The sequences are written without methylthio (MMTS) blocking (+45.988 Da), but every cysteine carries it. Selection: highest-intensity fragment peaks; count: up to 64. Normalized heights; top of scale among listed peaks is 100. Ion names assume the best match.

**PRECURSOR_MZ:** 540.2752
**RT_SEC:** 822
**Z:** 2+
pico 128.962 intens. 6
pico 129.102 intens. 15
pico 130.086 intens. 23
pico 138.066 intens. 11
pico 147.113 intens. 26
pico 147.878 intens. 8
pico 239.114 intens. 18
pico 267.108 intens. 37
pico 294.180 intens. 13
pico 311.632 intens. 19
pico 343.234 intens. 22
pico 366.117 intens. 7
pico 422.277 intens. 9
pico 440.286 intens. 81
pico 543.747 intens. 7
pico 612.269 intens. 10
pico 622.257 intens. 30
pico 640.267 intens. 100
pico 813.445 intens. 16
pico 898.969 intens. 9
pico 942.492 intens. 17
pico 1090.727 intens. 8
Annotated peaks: 147.113 -> y1 +K | 343.234 -> y3 +PV | 440.286 -> y4 +P | 813.445 -> y8 | 942.492 -> y9 +E | 267.108 -> b2 +HE | 640.267 -> b6 | 129.102 -> y1-H2O | 130.086 -> y1-NH3 | 422.277 -> y4-H2O | 622.257 -> b6-H2O | 311.632 -> b6-H2O++ | 239.114 -> a2 | 612.269 -> a6 | 294.180 -> internal-PPV
Match: HENTSAPPVK (firm)
PTMs: none; Theoretical neutral mass: 1078.5407 Da; Observed mass: 1078.536 Da

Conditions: Source organism: Marchantia polymorpha. The digestion used trypsin. Mass spectrometer Orbitrap Exploris 480, fragmentation HCD.